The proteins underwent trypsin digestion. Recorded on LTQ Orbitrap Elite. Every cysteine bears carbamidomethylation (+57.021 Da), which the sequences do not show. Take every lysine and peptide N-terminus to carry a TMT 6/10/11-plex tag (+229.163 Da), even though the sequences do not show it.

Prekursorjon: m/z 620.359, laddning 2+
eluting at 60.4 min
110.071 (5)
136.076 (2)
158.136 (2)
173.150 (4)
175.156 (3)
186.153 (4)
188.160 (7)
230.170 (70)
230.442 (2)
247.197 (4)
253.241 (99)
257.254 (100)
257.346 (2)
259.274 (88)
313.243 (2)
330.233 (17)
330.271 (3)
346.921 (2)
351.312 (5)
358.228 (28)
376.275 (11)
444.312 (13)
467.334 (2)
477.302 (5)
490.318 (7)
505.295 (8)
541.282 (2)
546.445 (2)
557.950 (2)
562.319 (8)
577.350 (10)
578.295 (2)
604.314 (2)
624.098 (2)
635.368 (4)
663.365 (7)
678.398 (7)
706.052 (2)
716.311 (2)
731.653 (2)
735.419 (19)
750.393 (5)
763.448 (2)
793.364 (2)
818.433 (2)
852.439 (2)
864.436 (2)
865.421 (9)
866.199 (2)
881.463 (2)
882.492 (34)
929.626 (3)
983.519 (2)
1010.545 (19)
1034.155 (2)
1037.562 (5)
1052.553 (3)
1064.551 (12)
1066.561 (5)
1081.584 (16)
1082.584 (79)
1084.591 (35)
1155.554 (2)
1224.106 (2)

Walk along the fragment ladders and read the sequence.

Charge 2+ and m/z 620.359 put the neutral mass of the precursor at 1238.703 Da.

y-ion series, C-terminus onward, starting at 19.018 (water plus a proton):
y1 376.275: +357.257 = K(+229.16)
y2 490.318: +114.043 = N
y3 577.350: +87.032 = S
y4 678.398: +101.048 = T
y5 735.419: +57.021 = G
y6 882.492: +147.073 = F
Remaining mass between the last y ion and MH+: 357.22 = Q with the terminal +229.16

b ladder, starting at 1.007 for a proton, read from the N-terminus:
b1 358.228: +357.221 = Q with the terminal +229.16
b2 505.295: +147.067 = F
b3 562.319: +57.024 = G
b4 663.365: +101.046 = T
b5 750.393: +87.028 = S
b6 864.436: +114.043 = N
Spacing between the final b ion and MH+ minus water: 357.26 = K(+229.16)

Match: QFGTSNK, calculated mass 1238.702 Da.

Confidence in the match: 0.99
Peak assignments:
ion	m/z
whole tag	230.170
a1	330.233
b1	358.228
y1	376.275
a2	477.302
y2	490.318
b2	505.295
b3	562.319
y3	577.350
a4	635.368
b4	663.365
y4	678.398
y5	735.419
b5	750.393
b6	864.436
y6	882.492